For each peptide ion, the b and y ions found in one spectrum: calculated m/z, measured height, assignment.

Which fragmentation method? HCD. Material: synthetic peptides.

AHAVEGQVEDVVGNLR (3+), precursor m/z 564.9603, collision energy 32
	175.119 : 7 <y1>
	209.103 : 10 <b2>
	279.672 : 3 <y5^2>
	280.140 : 16 <b3>
	283.140 : 1 <b6^2>
	288.203 : 4 <y2>
	347.169 : 9 <b7^2>
	379.209 : 16 <b4>
	396.704 : 6 <b8^2>
	402.246 : 6 <y3>
	459.267 : 90 <y4>
	461.225 : 2 <b9^2>
	508.251 : 22 <b5>
	518.738 : 5 <b10^2>
	558.336 : 100 <y5>
	565.273 : 15 <b6>
	657.404 : 27 <y6>
	693.331 : 85 <b7>
	772.431 : 61 <y7>
	792.400 : 28 <b8>
	901.474 : 36 <y8>
	921.442 : 4 <b9>
	1000.542 : 8 <y9>
	1036.469 : 30 <b10>
	1135.538 : 7 <b11>

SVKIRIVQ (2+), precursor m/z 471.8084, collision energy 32
	147.076 : 24 <y1>
	187.108 : 14 <b2>
	246.145 : 6 <y2>
	292.698 : 5 <b5^2>
	315.203 : 1 <b3>
	349.240 : 5 <b6^2>
	378.758 : 46 <y6^2>
	398.774 : 5 <b7^2>
	428.287 : 9 <b4>
	515.330 : 20 <y4>
	584.388 : 6 <b5>
	628.414 : 64 <y5>
	697.472 : 6 <b6>
	756.509 : 100 <y6>
	796.540 : 13 <b7>

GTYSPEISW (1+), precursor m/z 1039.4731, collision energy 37
	159.076 : 34 <b2>
	205.097 : 69 <y1>
	292.129 : 100 <y2>
	322.140 : 18 <b3>
	405.213 : 8 <y3>
	409.172 : 26 <b4>
	506.225 : 5 <b5>
	631.309 : 18 <y5>
	635.267 : 10 <b6>
	748.351 : 3 <b7>

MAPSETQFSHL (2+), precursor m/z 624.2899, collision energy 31
	132.102 : 1 <y1>
	203.085 : 13 <b2>
	269.161 : 18 <y2>
	356.193 : 14 <y3>
	503.261 : 12 <y4>
	523.251 : 100 <y9^2>
	558.770 : 4 <y10^2>
	631.320 : 6 <y5>
	732.367 : 22 <y6>
	861.410 : 19 <y7>
	948.442 : 53 <y8>
	1045.495 : 33 <y9>
	1116.532 : 4 <y10>

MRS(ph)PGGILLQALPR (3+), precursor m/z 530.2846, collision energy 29
	175.119 : 5 <y1>
	272.172 : 19 <y2>
	292.679 : 6 <y5^2>
	349.221 : 7 <y6^2>
	385.256 : 20 <y3>
	390.167 : 10 <b7^2>
	446.709 : 6 <b8^2>
	455.147 : 7 <b3>
	456.293 : 68 <y4>
	503.251 : 2 <b9^2>
	584.352 : 100 <y5>
	609.221 : 3 <b5>
	666.243 : 18 <b6>
	697.436 : 48 <y6>
	779.327 : 70 <b7>
	810.520 : 14 <y7>
	892.411 : 57 <b8>
	1005.495 : 14 <b9>

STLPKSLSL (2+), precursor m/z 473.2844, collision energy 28
	132.102 : 12 <y1>
	189.087 : 19 <b2>
	219.134 : 12 <y2>
	302.171 : 1 <b3>
	322.703 : 9 <y6^2>
	379.245 : 9 <y7^2>
	547.345 : 5 <y5>
	614.351 : 2 <b6>
	644.398 : 100 <y6>
	727.435 : 5 <b7>
	757.482 : 23 <y7>
	814.467 : 6 <b8>

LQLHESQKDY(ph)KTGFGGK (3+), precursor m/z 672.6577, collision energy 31
	147.113 : 19 <y1>
	242.150 : 72 <b2>
	261.156 : 9 <y3>
	465.246 : 10 <y5>
	469.213 : 16 <y8^2>
	492.293 : 6 <b4>
	526.726 : 5 <y9^2>
	566.293 : 17 <y6>
	590.774 : 6 <y10^2>
	698.319 : 16 <y12^2>
	762.840 : 20 <y13^2>
	831.370 : 69 <y14^2>
	878.409 : 6 <b14^2>
	887.912 : 100 <y15^2>
	937.418 : 17 <y8>
	1052.445 : 9 <y9>

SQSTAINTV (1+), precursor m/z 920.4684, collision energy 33
	216.098 : 100 <b2>
	219.134 : 8 <y2>
	303.130 : 20 <b3>
	333.177 : 9 <y3>
	404.178 : 8 <b4>
	475.215 : 46 <b5>
	588.299 : 16 <b6>

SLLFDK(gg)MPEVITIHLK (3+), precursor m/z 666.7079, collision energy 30
	147.113 : 7 <y1>
	201.123 : 82 <b2>
	314.207 : 34 <b3>
	362.739 : 6 <y6^2>
	397.256 : 19 <y3>
	412.274 : 8 <y7^2>
	510.340 : 16 <y4>
	525.321 : 64 <y9^2>
	611.388 : 51 <y5>
	711.911 : 8 <y11^2>
	724.472 : 50 <y6>
	769.424 : 25 <y12^2>
	818.441 : 8 <b6>
	823.540 : 26 <y7>
	842.958 : 42 <y13^2>
	899.500 : 30 <y14^2>
	949.481 : 15 <b7>
	952.583 : 13 <y8>
	1046.534 : 7 <b8>
	1049.635 : 100 <y9>
	1180.676 : 17 <y10>

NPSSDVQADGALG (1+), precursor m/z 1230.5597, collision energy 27
	212.103 : 15 <b2>
	501.194 : 44 <b5>
	600.262 : 75 <b6>
	631.305 : 34 <y7>
	728.321 : 60 <b7>
	799.358 : 73 <b8>
	914.385 : 58 <b9>
	971.406 : 22 <b10>
	1042.444 : 92 <b11>
	1116.517 : 46 <y12>
	1155.528 : 100 <b12>

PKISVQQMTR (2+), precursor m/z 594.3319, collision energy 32
	175.119 : 10 <y1>
	226.155 : 54 <b2>
	276.167 : 3 <y2>
	339.239 : 29 <b3>
	407.207 : 3 <y3>
	426.271 : 4 <b4>
	525.340 : 4 <b5>
	535.266 : 7 <y4>
	545.805 : 28 <y9^2>
	653.398 : 2 <b6>
	663.324 : 19 <y5>
	762.393 : 15 <y6>
	849.425 : 89 <y7>
	962.509 : 100 <y8>
	1013.545 : 1 <b9>
	1090.604 : 8 <y9>